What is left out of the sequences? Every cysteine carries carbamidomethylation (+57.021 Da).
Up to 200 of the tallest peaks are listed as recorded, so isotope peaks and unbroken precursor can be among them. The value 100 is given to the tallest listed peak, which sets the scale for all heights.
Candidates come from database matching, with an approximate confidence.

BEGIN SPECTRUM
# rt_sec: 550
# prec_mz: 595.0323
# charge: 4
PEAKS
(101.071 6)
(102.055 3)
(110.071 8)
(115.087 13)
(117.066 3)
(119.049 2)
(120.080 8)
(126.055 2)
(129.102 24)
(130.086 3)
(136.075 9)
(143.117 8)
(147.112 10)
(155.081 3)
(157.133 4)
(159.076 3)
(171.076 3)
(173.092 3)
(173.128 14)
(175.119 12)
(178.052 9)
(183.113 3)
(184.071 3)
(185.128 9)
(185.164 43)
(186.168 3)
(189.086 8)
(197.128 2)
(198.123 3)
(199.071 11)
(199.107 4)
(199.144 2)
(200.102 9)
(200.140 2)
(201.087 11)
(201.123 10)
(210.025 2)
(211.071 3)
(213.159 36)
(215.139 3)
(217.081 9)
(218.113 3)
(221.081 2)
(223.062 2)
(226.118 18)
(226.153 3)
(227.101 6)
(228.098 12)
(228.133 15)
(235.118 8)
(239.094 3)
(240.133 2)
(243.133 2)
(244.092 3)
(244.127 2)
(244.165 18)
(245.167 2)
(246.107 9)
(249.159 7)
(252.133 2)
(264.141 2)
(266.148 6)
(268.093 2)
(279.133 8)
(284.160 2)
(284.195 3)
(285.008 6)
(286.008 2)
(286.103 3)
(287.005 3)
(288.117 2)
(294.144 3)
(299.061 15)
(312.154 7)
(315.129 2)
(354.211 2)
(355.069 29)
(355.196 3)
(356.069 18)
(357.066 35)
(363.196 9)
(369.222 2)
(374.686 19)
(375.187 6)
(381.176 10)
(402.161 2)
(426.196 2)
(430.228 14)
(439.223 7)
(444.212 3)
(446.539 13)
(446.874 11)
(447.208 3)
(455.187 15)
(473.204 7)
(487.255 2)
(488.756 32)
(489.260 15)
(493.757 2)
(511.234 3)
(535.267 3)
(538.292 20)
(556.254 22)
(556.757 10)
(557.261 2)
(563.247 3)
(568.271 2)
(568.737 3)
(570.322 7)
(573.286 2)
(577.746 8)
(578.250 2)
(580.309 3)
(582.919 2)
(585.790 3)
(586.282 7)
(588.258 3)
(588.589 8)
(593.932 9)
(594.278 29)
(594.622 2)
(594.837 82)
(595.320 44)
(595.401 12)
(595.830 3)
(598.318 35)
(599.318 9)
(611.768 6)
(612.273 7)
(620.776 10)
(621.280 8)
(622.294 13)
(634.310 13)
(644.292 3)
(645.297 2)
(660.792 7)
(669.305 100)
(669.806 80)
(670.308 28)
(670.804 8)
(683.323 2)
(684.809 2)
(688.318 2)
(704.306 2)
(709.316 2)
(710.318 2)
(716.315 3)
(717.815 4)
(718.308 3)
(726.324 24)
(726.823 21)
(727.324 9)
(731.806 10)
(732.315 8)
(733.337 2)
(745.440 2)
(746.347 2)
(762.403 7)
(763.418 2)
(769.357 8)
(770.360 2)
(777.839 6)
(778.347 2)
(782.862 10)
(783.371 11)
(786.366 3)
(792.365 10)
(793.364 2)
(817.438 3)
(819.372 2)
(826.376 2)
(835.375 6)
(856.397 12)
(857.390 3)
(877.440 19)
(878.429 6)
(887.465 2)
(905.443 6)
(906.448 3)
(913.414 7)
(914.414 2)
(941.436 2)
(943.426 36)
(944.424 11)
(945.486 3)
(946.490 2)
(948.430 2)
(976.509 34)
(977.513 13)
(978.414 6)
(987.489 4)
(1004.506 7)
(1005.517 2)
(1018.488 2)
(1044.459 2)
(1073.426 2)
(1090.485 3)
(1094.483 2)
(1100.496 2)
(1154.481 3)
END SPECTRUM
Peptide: KTEAPAPQADTISM[+15.9949]THNLPHSD (90%)
Modified residues: oxidation on M14
Elemental formula: C99H157N29O37S
Monoisotopic mass: 2376.1016 Da
Protein match: 3-hydroxy-3-methylglutaryl-coenzyme A reductase 2 (hmgB, P34136)
Precursor neutral mass: 2376.100 Da
Interpreted peaks:
mz,ion
101.071,imm Q
102.055,imm E
110.071,imm H
228.098,y4 2+
264.141,b5 2+
430.228,b4
439.223,b9-NH3 2+
455.187,y4
568.271,y5
568.737,y10-H2O 2+
570.322,a6
577.746,y10 2+
578.250,y10 2+ 13C
580.309,b6-H2O
598.318,b6
599.318,b6 13C
684.809,y12 2+
777.839,y14 2+
778.347,y14 2+ 13C
819.372,y7
877.440,b9-NH3
1090.485,y10-CH4SO
1154.481,y10

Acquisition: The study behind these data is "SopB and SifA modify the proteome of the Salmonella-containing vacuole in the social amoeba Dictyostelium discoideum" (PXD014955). The study's record names Dictyostelium discoideum and Salmonella enterica subsp. enterica serovar Typhimurium str. 14028S. Sample conditions: fraction: gel slice 3. Protease: trypsin. Acquisition details: instrument Q Exactive, fragmentation HCD.